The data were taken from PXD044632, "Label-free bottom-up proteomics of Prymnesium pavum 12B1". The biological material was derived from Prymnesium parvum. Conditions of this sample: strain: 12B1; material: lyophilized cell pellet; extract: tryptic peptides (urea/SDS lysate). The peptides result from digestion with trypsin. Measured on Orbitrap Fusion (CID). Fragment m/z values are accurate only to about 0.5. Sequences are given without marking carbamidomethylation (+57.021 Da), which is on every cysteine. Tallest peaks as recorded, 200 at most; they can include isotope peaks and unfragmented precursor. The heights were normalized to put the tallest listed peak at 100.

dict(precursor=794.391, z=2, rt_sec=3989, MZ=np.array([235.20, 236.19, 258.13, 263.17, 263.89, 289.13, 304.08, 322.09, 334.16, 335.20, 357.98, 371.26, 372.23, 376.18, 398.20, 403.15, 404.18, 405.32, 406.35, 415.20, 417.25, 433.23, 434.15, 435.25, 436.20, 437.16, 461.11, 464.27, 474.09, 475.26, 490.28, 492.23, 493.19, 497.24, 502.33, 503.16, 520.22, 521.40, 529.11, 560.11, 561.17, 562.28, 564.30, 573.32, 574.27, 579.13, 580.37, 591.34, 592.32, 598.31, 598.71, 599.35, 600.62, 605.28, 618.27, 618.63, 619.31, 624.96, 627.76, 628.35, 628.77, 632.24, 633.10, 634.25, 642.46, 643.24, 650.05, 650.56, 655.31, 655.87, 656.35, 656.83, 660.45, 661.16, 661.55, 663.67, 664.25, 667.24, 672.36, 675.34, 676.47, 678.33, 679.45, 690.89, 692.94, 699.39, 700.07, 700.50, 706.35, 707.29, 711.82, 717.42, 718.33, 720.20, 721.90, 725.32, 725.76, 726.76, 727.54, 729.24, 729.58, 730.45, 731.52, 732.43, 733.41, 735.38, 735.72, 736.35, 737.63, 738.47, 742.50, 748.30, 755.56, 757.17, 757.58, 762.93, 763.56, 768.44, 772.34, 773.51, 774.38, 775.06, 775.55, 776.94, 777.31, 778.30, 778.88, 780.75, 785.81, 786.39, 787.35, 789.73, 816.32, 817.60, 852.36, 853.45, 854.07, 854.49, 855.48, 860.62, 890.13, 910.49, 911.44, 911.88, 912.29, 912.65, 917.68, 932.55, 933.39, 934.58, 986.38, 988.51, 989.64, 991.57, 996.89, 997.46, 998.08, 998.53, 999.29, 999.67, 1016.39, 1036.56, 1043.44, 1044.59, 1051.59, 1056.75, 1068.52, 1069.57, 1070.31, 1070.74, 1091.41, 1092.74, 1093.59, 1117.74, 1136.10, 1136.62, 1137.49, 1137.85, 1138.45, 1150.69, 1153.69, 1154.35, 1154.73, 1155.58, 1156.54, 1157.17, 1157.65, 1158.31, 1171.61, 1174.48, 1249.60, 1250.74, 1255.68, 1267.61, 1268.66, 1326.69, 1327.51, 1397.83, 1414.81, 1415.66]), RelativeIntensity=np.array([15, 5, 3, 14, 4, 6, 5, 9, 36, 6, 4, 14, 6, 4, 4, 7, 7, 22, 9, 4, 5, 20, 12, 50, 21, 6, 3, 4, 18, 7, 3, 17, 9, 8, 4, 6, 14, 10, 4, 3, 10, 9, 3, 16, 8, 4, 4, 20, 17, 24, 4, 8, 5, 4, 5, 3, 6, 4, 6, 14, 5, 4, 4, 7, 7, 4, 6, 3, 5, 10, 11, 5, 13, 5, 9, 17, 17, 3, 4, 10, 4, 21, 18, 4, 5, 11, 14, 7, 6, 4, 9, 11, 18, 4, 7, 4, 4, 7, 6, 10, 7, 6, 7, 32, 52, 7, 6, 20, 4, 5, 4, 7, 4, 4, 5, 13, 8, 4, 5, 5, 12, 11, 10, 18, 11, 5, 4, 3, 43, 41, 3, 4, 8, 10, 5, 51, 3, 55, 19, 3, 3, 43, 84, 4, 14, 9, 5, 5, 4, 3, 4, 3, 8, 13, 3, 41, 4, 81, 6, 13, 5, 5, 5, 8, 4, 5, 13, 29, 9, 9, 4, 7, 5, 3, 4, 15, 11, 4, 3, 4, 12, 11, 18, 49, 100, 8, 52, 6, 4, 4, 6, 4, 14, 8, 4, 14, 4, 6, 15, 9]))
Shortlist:
- YVAVSASGGPTYLM[Oxidation]R: near certain, 99%
Modifications: oxidation on M14
Calculated monoisotopic mass: 1586.7763 Da
Intensity explained: 26%
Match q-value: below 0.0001
Protein: Uncharacterized protein (AB1Y20_004177, A0AB34J760)
Taxon: Prymnesium parvum
Ions assigned: 235.20 = a2 | 263.17 = b2 | 322.09 = y2 | 334.16 = b3 | 405.32 = a4 | 415.20 = b4-H2O | 417.25 = y3-H2O | 433.23 = b4 | 435.25 = y3 | 492.23 = a5 | 502.33 = b5-H2O | 520.22 = b5 | 573.32 = b6-H2O | 574.27 = b6-H2O 13C | 591.34 = b6 | 598.31 = y4 | 678.33 = b7 | 699.39 = y5 | 717.42 = b8-H2O | 735.38 = b8 | 774.38 = b9-H2O | 785.81 = prec-H2O²⁺ | 853.45 = y7 | 910.49 = y8 | 997.46 = y9 | 1068.52 = y10 | 1153.69 = b12 | 1155.58 = y11